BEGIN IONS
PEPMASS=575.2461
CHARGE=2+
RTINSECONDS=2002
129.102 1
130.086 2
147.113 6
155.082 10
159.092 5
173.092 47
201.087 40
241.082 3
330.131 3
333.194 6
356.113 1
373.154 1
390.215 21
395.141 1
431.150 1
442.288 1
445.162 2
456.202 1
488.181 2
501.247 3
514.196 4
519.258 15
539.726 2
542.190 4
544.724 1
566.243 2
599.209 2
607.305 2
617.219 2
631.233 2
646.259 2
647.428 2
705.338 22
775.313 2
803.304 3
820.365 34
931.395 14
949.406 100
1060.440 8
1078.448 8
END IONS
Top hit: AEEDWEGWK (almost certain, 99%)
Formula: C52H68N12O18; Monoisotopic mass: 1148.4775 Da; Backbone bonds with an ion: 8 of 8; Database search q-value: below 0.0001; Source protein: Enolase (eno, A0A0D8FVC8); Location: 292-300; Observed mass: 1148.478 Da; Cleavage: one end was not made by the enzyme
Assigned peaks: 147.113 -> y1, 333.194 -> y2, 390.215 -> y3, 519.258 -> y4, 705.338 -> y5, 820.365 -> y6, 949.406 -> y7, 1078.448 -> y8, 539.726 -> y8²⁺, 201.087 -> b2, 330.131 -> b3, 445.162 -> b4, 631.233 -> b5, 129.102 -> y1-H2O, 130.086 -> y1-NH3, 501.247 -> y4-H2O, 931.395 -> y7-H2O, 1060.440 -> y8-H2O, 173.092 -> a2, 566.243 -> precursor-H2O²⁺, 373.154 -> int(WEG), 488.181 -> int(DWEG), 159.092 -> W immonium

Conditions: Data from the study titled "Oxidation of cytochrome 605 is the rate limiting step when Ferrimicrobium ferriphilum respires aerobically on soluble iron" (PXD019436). Organism: Ferrimicrobium acidiphilum DSM 19497. Experimental condition: strain: DSM 19497; material: cells. The proteins underwent trypsin digestion. Which instrument and fragmentation? Orbitrap Fusion and HCD.